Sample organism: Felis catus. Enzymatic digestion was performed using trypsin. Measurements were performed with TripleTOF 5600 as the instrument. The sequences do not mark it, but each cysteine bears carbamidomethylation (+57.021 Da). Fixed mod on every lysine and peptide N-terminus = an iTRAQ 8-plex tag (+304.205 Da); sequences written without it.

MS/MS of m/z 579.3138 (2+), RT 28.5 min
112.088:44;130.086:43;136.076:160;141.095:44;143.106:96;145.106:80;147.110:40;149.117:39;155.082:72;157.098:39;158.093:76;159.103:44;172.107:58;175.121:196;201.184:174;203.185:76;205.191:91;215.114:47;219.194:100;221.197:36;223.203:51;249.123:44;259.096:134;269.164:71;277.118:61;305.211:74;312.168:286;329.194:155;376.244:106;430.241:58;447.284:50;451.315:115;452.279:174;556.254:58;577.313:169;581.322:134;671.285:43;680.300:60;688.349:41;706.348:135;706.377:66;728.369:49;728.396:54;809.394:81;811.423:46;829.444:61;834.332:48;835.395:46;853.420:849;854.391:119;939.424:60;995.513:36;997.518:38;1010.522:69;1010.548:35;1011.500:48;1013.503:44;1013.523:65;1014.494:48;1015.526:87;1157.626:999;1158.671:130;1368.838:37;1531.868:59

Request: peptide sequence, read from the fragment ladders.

The precursor m/z of 579.3138 at charge 2+ translates to a neutral mass of 1156.613 Da.

y series, C-terminal end first, starting from the mass of water plus a proton (19.018):
y1 175.121: +156.103 = R
y3 329.194: +154.073 = a mass that would fit G + P
y4 430.241: +101.047 = T
y5 577.313: +147.072 = F
y6 706.348: +129.035 = E
The last y ion falls 451.27 short of MH+, which corresponds to F with the terminal +304.21

With a proton (1.007) as the starting point, the b ladder from the N-terminus reads:
b1 452.279: +451.272 = F with the terminal +304.21
b2 581.322: +129.043 = E
b3 728.396: +147.074 = F
b4 829.444: +101.048 = T
Remaining mass between the last b ion and MH+ - H2O: 310.17 = an unassigned stretch

Partial sequence: FEFT{154.073}R.

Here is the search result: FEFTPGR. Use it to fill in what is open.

154.073 Da is PG, whose residues add up to 154.074.
The peptide's calculated mass is 1156.618 Da.

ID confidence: 99%
Marked peaks: y1 175.121 | y3 329.194 | y4 430.241 | y5 577.313 | y6 706.348 | b1 452.279 | b2 581.322 | b3 728.396 | b4 829.444 | y1-NH3 158.093 | y2-NH3 215.114 | y3-NH3 312.168 | y6-H2O 688.349 | b4-H2O 811.423 | prec 1157.626 | Imm-R-NH3 112.088 | cleaved tag 305.211